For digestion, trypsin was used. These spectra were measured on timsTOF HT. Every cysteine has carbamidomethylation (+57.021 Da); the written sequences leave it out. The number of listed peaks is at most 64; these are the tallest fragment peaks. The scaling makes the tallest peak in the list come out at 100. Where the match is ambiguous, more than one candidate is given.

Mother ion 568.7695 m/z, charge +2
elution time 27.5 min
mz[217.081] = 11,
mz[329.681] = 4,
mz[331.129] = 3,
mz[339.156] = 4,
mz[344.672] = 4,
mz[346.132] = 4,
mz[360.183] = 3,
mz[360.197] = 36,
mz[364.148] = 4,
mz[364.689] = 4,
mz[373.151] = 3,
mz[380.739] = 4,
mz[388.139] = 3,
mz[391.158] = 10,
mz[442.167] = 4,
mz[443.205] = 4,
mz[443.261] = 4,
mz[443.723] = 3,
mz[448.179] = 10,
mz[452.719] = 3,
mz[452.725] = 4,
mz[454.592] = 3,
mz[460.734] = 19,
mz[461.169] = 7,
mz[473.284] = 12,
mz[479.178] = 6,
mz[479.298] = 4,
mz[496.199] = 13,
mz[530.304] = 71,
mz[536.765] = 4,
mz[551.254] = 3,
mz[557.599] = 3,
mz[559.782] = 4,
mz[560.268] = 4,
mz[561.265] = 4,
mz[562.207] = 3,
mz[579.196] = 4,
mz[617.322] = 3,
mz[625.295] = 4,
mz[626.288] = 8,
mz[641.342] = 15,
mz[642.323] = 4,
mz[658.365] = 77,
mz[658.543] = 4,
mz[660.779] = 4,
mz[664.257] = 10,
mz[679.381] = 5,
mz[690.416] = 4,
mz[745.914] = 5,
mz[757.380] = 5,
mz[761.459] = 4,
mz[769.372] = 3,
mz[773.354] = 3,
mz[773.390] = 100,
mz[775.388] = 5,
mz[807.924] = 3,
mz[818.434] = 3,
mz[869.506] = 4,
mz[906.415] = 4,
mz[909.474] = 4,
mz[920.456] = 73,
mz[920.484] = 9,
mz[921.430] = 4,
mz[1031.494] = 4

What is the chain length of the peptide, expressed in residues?
10 residues long.

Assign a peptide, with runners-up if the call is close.
SEFDQGLGQR, 0.99

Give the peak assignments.
b2 = 217.081; y6++ = 329.681; y3 = 360.197; b3 = 364.148; internal FDQ = 391.158; y8++ = 460.734; b4-H2O = 461.169; y4 = 473.284; b4 = 479.178; y5 = 530.304; y6-NH3 = 641.342; y6 = 658.365; b6 = 664.257; y7 = 773.390; y8 = 920.456; y9-H2O = 1031.494

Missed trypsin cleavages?
There are none.

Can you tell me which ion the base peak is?
The annotation at m/z 773.390 is y7, which stands for the last 7 residues (DQGLGQR), charge 1+.

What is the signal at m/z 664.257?
The peak at m/z 664.257 belongs to b6, i.e. the first 6 residues (SEFDQG), charge 1+.

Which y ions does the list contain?
y3, y4, y5, y6, y7 and y8.